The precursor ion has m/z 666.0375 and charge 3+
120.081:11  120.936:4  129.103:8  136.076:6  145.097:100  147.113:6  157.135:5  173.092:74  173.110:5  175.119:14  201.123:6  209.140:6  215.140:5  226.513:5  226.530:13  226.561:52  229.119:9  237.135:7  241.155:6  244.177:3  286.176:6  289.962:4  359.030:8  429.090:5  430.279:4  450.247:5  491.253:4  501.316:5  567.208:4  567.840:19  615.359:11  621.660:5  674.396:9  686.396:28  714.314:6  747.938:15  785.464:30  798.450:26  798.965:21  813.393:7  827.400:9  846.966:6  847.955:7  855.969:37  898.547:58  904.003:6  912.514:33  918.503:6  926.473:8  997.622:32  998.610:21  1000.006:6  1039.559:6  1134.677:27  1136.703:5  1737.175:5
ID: TALDTFGGVHVLVANAGVVR, secure
Modified residues: none; Calculated monoisotopic mass: 1995.0902 Da; Mass error: +0.3 ppm; Matched intensity: 69%; Bond coverage: 14 of 19; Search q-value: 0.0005
Peak identities:
a2	145.097
b2	173.092
y9	898.547
y17 2+	855.969
y18 2+	912.514
y10	997.622
y8	785.464
y7	686.396
y11	1134.677
y16 2+	798.450
y11 2+	567.840
y15 2+	747.938
y1	175.119
y6	615.359
imm. F	120.081
y14 2+	674.396
internal LD	229.119
internal VH	237.135
y18-NH3 2+	904.003
internal LD-CO	201.123
b3	286.176
y17-H2O 2+	846.966
internal VH-CO	209.140
y5	501.316
y4	430.279

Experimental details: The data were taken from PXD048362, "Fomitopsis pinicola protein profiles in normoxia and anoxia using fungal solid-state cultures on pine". Taxon: Fomitopsis pinicola. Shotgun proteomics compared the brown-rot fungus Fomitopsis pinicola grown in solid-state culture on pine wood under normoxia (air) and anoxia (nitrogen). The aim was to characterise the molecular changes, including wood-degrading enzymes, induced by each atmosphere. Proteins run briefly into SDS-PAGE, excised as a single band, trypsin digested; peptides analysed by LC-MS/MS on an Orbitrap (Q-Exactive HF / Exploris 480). The digestion used trypsin. Acquisition instrument: Orbitrap Exploris 480.